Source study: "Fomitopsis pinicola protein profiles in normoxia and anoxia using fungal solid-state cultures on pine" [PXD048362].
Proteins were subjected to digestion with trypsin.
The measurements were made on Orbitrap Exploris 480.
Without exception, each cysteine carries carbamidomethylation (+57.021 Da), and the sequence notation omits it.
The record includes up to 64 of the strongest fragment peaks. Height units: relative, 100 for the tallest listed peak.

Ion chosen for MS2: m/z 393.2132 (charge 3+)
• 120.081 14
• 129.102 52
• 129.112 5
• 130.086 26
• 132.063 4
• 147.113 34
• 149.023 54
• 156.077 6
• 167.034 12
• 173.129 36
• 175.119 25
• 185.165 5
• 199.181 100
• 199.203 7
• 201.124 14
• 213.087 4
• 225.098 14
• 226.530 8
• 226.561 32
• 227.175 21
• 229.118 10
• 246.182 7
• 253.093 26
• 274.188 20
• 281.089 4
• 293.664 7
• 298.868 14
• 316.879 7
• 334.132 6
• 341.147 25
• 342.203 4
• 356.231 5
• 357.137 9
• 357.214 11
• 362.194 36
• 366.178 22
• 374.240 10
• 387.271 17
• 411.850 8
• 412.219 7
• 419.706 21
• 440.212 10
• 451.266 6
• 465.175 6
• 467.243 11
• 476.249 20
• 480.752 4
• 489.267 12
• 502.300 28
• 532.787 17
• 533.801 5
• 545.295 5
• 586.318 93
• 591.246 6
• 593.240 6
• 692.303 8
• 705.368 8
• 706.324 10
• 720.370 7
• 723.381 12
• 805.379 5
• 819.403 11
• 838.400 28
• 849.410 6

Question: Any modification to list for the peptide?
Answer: Negative.

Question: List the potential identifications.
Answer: SIKESMDIVR (99%)

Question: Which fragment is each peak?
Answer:
ion	m/z
immonium R	129.112
a2	173.129
y1	175.119
b2	201.124
y2	274.188
y3	387.271
y8-17^2	480.752
y4	502.300
b5	545.295
y6	720.370
y7	849.410

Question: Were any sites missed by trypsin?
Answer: 1 missed: after K3.

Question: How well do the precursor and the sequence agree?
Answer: Referenced to the computed m/z of 393.2130, the error is +0.4 ppm.